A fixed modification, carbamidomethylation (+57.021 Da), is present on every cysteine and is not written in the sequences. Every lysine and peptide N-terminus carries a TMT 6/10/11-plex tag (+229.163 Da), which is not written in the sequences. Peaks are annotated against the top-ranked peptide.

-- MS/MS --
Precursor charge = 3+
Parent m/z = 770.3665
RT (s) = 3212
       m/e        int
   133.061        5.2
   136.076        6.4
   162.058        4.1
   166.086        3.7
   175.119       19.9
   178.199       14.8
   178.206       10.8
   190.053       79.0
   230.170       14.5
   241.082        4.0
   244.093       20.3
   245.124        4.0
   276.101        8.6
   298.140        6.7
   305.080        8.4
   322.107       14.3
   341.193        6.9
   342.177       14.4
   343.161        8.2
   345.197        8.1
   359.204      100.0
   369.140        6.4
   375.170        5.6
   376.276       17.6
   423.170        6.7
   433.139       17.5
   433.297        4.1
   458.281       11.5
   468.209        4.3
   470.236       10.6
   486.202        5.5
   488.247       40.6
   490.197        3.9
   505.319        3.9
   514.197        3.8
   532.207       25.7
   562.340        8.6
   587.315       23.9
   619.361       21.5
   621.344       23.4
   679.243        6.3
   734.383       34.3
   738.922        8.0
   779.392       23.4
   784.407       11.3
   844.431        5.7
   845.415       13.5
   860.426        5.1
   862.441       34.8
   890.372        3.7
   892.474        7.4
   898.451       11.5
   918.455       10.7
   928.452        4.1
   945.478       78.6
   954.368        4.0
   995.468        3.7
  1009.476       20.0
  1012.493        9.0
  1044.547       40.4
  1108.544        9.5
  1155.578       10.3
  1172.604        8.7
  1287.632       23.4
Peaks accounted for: 621.344 -> b3+, 779.392 -> y5+, 619.361 -> y4+, 376.276 -> y1+, 230.170 -> tag ion, 458.281 -> b2+, 898.451 -> b5+, 784.407 -> b4+, 1012.493 -> b6+, 562.340 -> y3+, 345.197 -> b1+, 892.474 -> y6+, 136.076 -> Imm-Y, 505.319 -> y2+, 995.468 -> b6-NH3+
Assignment: DIYYNNM(+15.99)EEICGGEK
Match probability: 0.99
Lower-ranked matches: none close
Formula: C93[13C]8H155N21[15N]2O34S2
Precursor mass error: +0.8 ppm
Explained intensity: 18%
Bonds covered: 12 of 14
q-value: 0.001
Precursor neutral mass: 2308.078 Da
Order not fixed by the main ion series: M7-E9

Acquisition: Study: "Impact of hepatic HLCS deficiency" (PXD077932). The sample was obtained from Mus musculus. Sample conditions: run type: fraction series; material: liver; genotype: Hlcs floxed; time: 24 h fasted; tmt mix: eGFP-injected control and iCre-injected Hlcs liver knockout; fraction: 19. Proteolysis: trypsin. The instrument was Orbitrap Fusion Lumos, and the fragmentation method was HCD.